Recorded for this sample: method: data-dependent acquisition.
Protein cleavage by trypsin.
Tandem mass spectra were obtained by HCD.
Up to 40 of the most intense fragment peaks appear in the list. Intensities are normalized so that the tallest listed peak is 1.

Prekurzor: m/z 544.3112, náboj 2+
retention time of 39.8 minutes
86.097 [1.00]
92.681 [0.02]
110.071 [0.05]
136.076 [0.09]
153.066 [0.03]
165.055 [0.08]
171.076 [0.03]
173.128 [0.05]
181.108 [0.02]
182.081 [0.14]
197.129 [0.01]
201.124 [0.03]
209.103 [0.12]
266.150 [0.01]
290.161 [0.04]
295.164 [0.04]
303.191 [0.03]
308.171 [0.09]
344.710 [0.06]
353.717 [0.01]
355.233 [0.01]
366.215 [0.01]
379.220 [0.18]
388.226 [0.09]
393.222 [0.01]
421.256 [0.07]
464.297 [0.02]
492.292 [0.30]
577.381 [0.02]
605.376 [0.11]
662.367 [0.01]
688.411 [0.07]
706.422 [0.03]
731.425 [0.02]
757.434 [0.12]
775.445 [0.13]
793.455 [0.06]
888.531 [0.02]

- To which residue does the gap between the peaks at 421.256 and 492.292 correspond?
  For a gap of 71.036, the match is alanine (A), with residue mass 71.037.

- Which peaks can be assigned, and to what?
  y1	182.08
y2	295.16
b2	209.10
b3	308.17
b4	421.26
b5	492.29
b6	605.38
b6^2	303.19
b7	706.42
b7^2	353.72
b8	793.46
b3-H2O	290.16
b7-H2O	688.41
b7-H2O^2	344.71
b8-H2O	775.45
b8-H2O^2	388.23
b9-H2O	888.53
a2	181.11
a5	464.30
a6	577.38
internal SI-CO	173.13
internal SI	201.12
internal AVIA	355.23
Imm-L/I	86.10
Imm-H	110.07
Imm-Y	136.08

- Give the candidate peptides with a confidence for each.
  HAVIALTSIY
Chance of being right: 99%
Competing matches: none